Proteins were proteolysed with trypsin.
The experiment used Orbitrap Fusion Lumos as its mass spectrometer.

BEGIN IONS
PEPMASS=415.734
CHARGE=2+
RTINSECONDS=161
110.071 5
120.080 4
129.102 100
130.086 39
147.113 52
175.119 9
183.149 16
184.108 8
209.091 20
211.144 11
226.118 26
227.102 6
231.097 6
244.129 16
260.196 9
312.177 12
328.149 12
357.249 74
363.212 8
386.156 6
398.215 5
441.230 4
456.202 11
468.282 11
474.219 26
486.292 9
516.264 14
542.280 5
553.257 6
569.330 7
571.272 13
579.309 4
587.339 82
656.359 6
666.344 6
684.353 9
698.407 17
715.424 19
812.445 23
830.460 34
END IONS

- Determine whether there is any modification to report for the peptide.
  No reportable modification.

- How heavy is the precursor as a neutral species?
  The neutral mass is 829.453 Da, from (m/z − 1.00728) × 2.

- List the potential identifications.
  DKTEPIK (99%)

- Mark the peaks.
  129.102 y1-H2O
587.339 y5
357.249 y3
147.113 y1
130.086 y1-NH3
830.460 precursor
474.219 b4
226.118 b2-H2O
698.407 y6-NH3
183.149 int. PI-CO
244.129 b2
571.272 b5
328.149 b3-NH3
211.144 int. PI
468.282 y4-H2O
260.196 y2
486.292 y4
684.353 b6
569.330 y5-H2O
666.344 b6-H2O
231.097 int. TE
227.102 b2-NH3
553.257 b5-H2O
656.359 a6

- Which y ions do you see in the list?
  y1, y2, y3, y4 and y5.

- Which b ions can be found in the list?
  b2, b4, b5 and b6.

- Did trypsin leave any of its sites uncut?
  1 missed: after K2.